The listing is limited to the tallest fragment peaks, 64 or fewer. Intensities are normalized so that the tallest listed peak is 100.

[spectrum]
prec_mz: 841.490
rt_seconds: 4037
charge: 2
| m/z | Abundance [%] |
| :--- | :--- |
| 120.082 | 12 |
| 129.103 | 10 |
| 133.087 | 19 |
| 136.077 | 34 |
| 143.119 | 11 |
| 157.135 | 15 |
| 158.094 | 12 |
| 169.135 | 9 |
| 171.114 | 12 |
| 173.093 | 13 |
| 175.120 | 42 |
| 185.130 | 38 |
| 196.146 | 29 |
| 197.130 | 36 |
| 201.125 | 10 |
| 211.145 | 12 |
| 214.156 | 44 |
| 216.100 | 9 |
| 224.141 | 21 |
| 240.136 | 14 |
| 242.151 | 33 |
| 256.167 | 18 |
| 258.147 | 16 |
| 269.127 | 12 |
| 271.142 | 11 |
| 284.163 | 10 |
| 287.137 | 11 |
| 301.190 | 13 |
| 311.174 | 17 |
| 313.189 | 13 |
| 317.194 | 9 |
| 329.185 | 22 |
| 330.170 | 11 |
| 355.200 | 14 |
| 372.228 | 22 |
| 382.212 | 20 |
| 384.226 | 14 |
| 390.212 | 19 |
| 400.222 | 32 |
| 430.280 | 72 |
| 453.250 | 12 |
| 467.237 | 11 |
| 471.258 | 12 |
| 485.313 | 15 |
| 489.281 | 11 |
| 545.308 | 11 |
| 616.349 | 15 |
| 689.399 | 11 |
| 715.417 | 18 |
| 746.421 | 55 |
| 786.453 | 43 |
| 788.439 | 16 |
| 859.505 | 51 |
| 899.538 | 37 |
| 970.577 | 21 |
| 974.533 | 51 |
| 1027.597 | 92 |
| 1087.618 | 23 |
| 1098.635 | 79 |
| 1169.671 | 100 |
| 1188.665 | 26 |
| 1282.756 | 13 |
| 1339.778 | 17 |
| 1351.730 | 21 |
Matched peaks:
143.119  internal-GI-CO
157.135  a2
158.094  y1-NH3
171.114  internal-GI
175.120  y1
185.130  b2
216.100  internal-ASG
240.136  internal-SGI-H2O
242.151  internal-GIA
256.167  b3
258.147  internal-SGI
271.142  internal-AAGA
287.137  internal-AASG
313.189  internal-GIAA
317.194  y3
329.185  internal-ASGI
372.228  a5
382.212  b5-H2O
400.222  b5
430.280  y4
545.308  y5
616.349  y6
715.417  y7
786.453  y8
899.538  y9
970.577  y10
1027.597  y11
1098.635  y12
1169.671  y13
1282.756  y14
1339.778  y15
Proposed sequence: LAASGIAAGAIAVADIAAR
Confidence: 0.99
Modified residues: none
Molecular formula: C73H128N22O23
Theoretical neutral mass: 1680.9523 Da
Bonds covered: 16 of 18
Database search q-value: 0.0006
Residues the ladder does not order: L1-A2

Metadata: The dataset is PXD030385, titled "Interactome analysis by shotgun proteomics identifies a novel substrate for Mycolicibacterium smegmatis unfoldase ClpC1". The sample was sourced from Mycolicibacterium smegmatis MC2 155. Conditions of this sample: strain: MC2155; treatment: anti-FLAG co-immunoprecipitation. The peptides come from proteins digested with trypsin. These spectra were measured on Q Exactive.